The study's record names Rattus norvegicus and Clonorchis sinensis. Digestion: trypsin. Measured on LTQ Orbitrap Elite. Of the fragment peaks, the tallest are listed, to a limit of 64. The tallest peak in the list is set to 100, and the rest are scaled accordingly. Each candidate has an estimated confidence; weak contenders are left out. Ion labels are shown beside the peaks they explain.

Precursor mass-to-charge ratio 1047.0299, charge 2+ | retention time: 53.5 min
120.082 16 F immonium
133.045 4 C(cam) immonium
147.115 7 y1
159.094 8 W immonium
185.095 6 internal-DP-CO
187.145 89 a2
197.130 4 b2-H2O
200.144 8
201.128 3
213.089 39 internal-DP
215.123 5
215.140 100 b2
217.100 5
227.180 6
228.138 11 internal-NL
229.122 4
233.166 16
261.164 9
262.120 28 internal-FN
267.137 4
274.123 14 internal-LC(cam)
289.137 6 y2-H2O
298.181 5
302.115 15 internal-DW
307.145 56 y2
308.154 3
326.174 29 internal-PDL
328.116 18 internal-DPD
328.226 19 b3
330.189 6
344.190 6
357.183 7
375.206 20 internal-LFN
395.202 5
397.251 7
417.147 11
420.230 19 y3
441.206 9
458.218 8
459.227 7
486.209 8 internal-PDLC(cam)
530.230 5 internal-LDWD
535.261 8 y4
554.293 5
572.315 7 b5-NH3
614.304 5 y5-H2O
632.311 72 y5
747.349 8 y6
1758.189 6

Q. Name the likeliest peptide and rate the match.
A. TLLFNLETLDWDPDLC(cam)K, 0.99

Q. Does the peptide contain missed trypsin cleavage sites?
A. No.